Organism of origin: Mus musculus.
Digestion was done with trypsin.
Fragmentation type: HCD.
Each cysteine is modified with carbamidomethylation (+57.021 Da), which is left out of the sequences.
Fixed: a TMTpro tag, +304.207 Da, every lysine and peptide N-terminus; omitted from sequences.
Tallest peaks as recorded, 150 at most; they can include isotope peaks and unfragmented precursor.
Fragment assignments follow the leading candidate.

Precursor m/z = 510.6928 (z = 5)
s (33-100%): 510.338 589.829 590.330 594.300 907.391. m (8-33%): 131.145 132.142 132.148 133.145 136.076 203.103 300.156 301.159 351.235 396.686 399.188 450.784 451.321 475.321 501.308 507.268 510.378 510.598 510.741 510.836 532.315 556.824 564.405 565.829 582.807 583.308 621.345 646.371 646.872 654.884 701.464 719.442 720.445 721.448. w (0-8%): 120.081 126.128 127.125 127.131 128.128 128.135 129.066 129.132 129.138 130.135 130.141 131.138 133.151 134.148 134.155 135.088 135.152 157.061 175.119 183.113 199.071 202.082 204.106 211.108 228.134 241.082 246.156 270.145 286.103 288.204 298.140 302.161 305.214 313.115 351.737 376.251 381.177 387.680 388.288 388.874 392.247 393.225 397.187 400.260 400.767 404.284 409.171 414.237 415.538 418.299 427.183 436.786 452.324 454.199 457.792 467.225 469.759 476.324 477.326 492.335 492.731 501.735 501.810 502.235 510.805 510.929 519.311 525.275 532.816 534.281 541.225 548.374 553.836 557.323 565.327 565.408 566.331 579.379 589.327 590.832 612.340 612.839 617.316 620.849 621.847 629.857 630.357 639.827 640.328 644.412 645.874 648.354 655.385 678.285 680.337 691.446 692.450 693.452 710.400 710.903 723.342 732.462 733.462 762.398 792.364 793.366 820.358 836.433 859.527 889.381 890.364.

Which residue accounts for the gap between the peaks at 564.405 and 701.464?
The spacing comes out at 137.059. That corresponds to histidine (H), residue mass 137.059.

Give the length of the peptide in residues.
Peptide length = 16 residues.

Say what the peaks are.
451.321  y(1)
564.405  y(2)
701.464  y(3)
351.235  y(3)^2
400.767  y(4)^2
457.792  y(5)^2
501.308  y(6)^2
565.829  y(7)^2
629.857  y(8)^2
418.299  b(1)
400.260  b(4)^2
450.784  b(5)^2
532.315  b(6)^2
589.829  b(7)^2
646.371  b(8)^2
710.400  b(9)^2
556.824  y(7)-H2O^2
620.849  y(8)-H2O^2
621.345  y(8)-NH3^2
136.076  imm. Y
305.214  tag ion
126.128  reporter ion
127.125  reporter ion
127.131  reporter ion
128.128  reporter ion
128.135  reporter ion
129.132  reporter ion
129.138  reporter ion
130.135  reporter ion
130.141  reporter ion
131.138  reporter ion
131.145  reporter ion
132.142  reporter ion
132.148  reporter ion
133.145  reporter ion
133.151  reporter ion
134.148  reporter ion
134.155  reporter ion
135.152  reporter ion
351.737  y(3)^2 13C
452.324  y(1) 13C
501.810  y(6)^2 13C
532.816  b(6)^2 13C
557.323  y(7)-H2O^2 13C
565.408  y(2) 13C
566.331  y(7)^2 13C
590.330  b(7)^2 13C
590.832  b(7)^2 13C2
621.847  y(8)-NH3^2 13C
630.357  y(8)^2 13C
646.872  b(8)^2 13C
710.903  b(9)^2 13C

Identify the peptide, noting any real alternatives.
1. LRPQTYDLQESNVHLK | 99%

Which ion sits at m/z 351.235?
The peak at m/z 351.235 is y(3)^2: the last 3 residues (HLK), charge 2+.